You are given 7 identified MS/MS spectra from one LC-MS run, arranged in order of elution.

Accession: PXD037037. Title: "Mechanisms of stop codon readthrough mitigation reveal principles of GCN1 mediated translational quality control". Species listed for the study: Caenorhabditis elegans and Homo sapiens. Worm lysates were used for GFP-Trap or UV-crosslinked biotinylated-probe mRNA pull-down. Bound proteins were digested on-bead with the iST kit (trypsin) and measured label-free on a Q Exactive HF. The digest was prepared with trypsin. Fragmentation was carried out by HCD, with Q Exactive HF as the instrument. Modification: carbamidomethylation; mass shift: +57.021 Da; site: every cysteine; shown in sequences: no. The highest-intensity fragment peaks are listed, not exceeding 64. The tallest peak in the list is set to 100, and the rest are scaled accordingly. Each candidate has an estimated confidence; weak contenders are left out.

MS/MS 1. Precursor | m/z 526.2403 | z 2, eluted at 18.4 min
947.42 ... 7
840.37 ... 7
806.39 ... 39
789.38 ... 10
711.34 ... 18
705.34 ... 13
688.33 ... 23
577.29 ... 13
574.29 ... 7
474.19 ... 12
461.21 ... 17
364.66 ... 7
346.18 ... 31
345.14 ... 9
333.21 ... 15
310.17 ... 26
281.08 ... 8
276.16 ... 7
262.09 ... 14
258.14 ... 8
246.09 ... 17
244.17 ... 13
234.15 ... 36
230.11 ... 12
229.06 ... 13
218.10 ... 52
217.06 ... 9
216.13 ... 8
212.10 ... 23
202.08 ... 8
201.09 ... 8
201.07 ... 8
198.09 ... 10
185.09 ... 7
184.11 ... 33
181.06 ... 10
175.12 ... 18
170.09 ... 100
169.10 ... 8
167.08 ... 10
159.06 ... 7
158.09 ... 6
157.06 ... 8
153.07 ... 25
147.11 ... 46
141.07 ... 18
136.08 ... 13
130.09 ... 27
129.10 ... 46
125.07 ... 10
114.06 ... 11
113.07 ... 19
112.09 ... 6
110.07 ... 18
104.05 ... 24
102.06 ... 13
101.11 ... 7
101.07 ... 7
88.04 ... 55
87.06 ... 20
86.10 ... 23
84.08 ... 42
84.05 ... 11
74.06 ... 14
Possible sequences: {"NMTQDEVSK": "99%"}
Annotated peaks:
mz,ion
74.06,immonium T
84.05,immonium E-H2O
84.08,immonium K-NH3
87.06,a1
88.04,immonium D
101.07,immonium Q
101.11,immonium K
102.06,immonium E
104.05,immonium M
129.10,y1-H2O
130.09,y1-NH3
147.11,y1
216.13,y2-H2O
218.10,a2
229.06,b2-NH3
234.15,y2
246.09,b2
333.21,y3
345.14,TQD internal
474.19,TQDE internal
577.29,y5
705.34,y6
806.39,y7

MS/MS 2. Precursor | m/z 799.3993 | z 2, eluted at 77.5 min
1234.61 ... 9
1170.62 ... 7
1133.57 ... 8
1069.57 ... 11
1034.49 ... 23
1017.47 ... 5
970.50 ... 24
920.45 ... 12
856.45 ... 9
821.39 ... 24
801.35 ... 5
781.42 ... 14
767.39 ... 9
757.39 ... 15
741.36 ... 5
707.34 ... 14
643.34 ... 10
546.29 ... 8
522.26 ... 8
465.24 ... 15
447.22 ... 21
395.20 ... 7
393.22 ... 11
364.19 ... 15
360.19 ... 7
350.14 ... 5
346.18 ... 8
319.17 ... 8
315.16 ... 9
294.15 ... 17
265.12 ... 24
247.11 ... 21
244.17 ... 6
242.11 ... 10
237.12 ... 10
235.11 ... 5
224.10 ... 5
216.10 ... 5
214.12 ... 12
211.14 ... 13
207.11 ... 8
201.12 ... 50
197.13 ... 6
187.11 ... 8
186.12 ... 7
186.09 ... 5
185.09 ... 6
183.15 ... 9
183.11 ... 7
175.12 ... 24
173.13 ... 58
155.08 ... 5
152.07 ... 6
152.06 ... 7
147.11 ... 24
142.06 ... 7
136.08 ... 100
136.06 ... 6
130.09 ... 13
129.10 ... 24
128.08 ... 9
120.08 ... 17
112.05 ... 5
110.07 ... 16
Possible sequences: {"SLYTVNVNGQEVM(+15.99)K": "99%"}
Annotated peaks:
mz,ion
129.10,y1-H2O
130.09,y1-NH3
136.08,immonium Y
147.11,y1
173.13,a2
183.11,b2-H2O
186.09,GQ internal
186.12,VN-CO internal
201.12,b2
214.12,VN internal
237.12,YT-CO internal
247.11,YT-H2O internal
265.12,YT internal
294.15,y2
315.16,TVN internal
346.18,b3-H2O
364.19,b3
393.22,y3
447.22,b4-H2O
465.24,b4
522.26,y4
546.29,b5-H2O
643.34,y6-CH4SO
707.34,y6
757.39,y7-CH4SO
767.39,prec-CH4SO(2+)
821.39,y7
856.45,y8-CH4SO
920.45,y8
970.50,y9-CH4SO
1017.47,y9-NH3
1034.49,y9
1069.57,y10-CH4SO
1133.57,y10
1170.62,y11-CH4SO
1234.61,y11

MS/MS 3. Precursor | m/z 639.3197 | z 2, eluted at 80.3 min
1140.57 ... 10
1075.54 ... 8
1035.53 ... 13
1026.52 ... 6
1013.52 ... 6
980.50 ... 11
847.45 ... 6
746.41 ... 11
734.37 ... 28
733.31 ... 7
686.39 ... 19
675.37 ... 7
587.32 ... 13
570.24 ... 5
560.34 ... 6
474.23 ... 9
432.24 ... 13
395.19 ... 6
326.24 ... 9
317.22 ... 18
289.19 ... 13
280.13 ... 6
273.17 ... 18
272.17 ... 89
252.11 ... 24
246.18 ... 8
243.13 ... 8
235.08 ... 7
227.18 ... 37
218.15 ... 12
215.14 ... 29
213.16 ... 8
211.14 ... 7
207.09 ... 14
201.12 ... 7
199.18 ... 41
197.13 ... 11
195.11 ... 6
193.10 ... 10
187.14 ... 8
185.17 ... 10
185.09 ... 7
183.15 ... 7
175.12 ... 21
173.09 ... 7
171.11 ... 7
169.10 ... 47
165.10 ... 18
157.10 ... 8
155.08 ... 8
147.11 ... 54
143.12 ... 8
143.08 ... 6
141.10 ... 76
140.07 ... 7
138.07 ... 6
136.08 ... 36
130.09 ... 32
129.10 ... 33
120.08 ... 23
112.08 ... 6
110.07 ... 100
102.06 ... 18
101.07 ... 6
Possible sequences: {"HNGFNYIDGLK": "99%"}
Annotated peaks:
mz,ion
110.07,immonium H
120.08,immonium F
129.10,y1-H2O
130.09,y1-NH3
136.08,immonium Y
147.11,y1
235.08,b2-NH3
252.11,b2
273.17,y5(2+)
317.22,y3
432.24,y4
570.24,b5
733.31,b6
1026.52,y9
1140.57,y10

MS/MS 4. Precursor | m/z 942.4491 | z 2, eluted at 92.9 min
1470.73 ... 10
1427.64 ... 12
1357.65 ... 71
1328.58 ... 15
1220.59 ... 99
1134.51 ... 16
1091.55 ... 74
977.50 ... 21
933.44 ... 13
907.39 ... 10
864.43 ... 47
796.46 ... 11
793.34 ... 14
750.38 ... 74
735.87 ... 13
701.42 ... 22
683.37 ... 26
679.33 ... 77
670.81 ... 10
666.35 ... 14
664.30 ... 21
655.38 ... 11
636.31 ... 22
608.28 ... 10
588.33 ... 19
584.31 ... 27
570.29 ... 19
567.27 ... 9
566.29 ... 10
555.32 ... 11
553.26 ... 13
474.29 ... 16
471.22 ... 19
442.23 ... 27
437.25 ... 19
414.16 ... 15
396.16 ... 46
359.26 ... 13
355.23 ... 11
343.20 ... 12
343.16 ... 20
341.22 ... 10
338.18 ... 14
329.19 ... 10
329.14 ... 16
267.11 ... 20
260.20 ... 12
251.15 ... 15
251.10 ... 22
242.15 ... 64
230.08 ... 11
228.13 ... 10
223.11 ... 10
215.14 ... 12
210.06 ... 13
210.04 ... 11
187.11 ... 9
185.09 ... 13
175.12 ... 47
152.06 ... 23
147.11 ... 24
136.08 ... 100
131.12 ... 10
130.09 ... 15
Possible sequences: {"YSYLHENLNPSEVYR": "99%"}
Annotated peaks:
mz,ion
136.08,immonium Y
175.12,y1
185.09,PS internal
223.11,a2
228.13,NL internal
251.10,b2
251.15,LH internal
267.11,HE internal
338.18,y2
396.16,b3-H2O
414.16,b3
437.25,y3
471.22,ENLN internal
566.29,y4
636.31,a5
664.30,b5
670.81,y11-NH3(2+)
679.33,y11(2+)
735.87,y12(2+)
750.38,y6
793.34,b6
864.43,y7
907.39,b7
933.44,prec-H2O(2+)
977.50,y8
1091.55,y9
1134.51,b9
1220.59,y10
1357.65,y11
1470.73,y12

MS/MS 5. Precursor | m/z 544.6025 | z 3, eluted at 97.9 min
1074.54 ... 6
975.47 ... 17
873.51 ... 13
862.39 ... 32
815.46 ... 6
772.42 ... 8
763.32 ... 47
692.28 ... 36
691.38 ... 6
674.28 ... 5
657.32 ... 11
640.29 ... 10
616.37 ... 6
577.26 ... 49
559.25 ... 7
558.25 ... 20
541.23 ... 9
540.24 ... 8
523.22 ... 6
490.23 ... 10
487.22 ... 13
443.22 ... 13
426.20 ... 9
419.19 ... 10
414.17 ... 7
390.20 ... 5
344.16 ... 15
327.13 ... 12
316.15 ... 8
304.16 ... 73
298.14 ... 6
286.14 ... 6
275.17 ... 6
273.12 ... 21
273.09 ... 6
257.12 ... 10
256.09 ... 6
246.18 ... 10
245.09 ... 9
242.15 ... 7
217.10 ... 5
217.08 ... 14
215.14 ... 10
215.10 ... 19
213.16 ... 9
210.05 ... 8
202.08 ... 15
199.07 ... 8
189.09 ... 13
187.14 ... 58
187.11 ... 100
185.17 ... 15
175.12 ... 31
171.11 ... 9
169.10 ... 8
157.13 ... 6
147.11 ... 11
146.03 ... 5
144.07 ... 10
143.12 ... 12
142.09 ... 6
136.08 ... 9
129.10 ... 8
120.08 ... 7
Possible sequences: {"DVSNAAVIVADSADER": "99%"}
Annotated peaks:
mz,ion
143.12,AV-CO internal
171.11,AV internal
175.12,y1
185.17,VI-CO internal
187.11,a2
202.08,SN internal
213.16,VI internal
215.10,b2
242.15,AAV internal
257.12,NAA internal
273.12,SNA internal
304.16,y2
419.19,y3
487.22,b5
490.23,y4
540.24,b6-H2O
558.25,b6
559.25,y5-H2O
577.26,y5
640.29,b7-NH3
657.32,b7
674.28,y6-H2O
692.28,y6
763.32,y7
862.39,y8
975.47,y9
1074.54,y10

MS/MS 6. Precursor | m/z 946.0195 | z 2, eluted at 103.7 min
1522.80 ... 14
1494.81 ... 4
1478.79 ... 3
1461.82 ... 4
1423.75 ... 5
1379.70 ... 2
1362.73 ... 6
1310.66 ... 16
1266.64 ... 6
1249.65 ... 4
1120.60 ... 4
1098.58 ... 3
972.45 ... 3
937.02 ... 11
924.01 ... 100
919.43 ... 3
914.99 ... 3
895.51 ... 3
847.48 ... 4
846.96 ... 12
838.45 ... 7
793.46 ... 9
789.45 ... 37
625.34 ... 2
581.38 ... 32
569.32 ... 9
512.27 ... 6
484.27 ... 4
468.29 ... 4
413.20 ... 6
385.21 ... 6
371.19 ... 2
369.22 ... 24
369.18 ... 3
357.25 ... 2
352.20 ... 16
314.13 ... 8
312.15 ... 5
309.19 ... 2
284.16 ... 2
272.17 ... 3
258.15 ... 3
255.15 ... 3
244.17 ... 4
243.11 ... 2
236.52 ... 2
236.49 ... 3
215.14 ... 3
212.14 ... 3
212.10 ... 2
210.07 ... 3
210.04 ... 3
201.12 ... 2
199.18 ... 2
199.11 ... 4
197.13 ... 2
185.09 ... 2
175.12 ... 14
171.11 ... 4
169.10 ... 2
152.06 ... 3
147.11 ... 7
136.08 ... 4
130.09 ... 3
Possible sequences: {"TPDVVLETSRPDIVPPR": "99%"}
Annotated peaks:
mz,ion
171.11,a2
175.12,y1
197.13,VP internal
199.11,b2
255.15,y2-NH3
272.17,y2
312.15,PDV internal
314.13,b3
352.20,y3-NH3
369.22,y3
385.21,a4
413.20,b4
468.29,y4
484.27,a5
512.27,b5
569.32,y10(2+)
581.38,y5
789.45,y14(2+)
793.46,y7
838.45,y15-NH3(2+)
846.96,y15(2+)
895.51,y16(2+)
937.02,prec-H2O(2+)
1098.58,b10
1120.60,y10-NH3
1249.65,y11-NH3
1310.66,b12
1362.73,y12-NH3
1423.75,b13
1461.82,y13-NH3
1494.81,a14
1522.80,b14

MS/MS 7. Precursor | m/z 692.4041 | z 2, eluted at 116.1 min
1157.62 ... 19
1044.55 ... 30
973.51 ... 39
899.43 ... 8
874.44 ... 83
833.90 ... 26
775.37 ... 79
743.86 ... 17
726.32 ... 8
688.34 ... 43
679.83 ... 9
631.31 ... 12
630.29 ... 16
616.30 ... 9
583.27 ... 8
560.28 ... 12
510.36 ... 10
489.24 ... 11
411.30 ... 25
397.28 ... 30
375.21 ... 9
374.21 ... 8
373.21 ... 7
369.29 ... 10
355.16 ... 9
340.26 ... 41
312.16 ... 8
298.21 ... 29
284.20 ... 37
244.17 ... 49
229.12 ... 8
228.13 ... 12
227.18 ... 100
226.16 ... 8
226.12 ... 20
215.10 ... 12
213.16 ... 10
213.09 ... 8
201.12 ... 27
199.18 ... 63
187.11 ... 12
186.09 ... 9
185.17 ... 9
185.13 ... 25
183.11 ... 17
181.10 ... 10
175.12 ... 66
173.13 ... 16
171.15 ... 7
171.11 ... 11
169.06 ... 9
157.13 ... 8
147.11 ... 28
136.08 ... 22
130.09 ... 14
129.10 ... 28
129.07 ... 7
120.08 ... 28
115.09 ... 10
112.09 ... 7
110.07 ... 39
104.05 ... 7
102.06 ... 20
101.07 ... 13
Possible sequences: {"LLLAVVSGAAAQDR": "99%"}
Annotated peaks:
mz,ion
101.07,immonium Q
112.09,immonium R-NH3
129.07,GA internal
157.13,LA-CO internal
171.11,AV internal
175.12,y1
185.13,LA internal
187.11,VS internal
199.18,a2
227.18,b2
284.20,LAV internal
298.21,LLA internal
340.26,b3
397.28,LLAV internal
411.30,b4
489.24,y4
510.36,b5
560.28,y5
631.31,y6
688.34,y7
775.37,y8
874.44,y9
973.51,y10
1044.55,y11
1157.62,y12